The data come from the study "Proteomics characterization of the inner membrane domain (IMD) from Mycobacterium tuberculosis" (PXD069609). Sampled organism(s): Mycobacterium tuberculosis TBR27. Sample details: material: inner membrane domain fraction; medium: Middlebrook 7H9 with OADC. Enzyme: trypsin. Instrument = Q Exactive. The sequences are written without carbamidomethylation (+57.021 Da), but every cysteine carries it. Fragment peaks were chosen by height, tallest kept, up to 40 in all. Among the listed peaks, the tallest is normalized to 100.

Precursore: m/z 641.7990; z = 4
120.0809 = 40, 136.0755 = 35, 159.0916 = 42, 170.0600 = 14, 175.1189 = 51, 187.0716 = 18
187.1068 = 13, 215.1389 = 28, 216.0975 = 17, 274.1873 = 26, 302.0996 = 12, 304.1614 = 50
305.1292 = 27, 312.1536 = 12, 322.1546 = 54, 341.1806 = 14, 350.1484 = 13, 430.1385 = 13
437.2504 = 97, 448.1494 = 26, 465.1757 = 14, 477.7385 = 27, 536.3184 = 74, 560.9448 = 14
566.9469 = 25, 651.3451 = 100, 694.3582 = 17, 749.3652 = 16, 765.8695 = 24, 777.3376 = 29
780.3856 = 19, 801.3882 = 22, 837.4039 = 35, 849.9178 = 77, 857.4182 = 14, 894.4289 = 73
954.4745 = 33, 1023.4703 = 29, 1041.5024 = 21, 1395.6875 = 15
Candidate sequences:
- WYDPDKGFGFLSQEGGEDVYVR	near certain, 99%
Mods: none | Calculated monoisotopic mass: 2563.1656 Da | Cleavages seen: 11 of 21 | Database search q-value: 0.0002
Peak labels: {"175.1189": "y1", "274.1873": "y2", "437.2504": "y3", "536.3184": "y4", "651.3451": "y5", "780.3856": "y6", "837.4039": "y7", "894.4289": "y8", "1023.4703": "y9", "350.1484": "b2", "465.1757": "b3", "1041.5024": "y19-18^2", "322.1546": "a2", "187.0716": "internal EG", "216.0975": "internal SQ", "302.0996": "internal GED", "341.1806": "internal PDK", "120.0809": "imm(F)", "136.0755": "imm(Y)", "159.0916": "imm(W)"}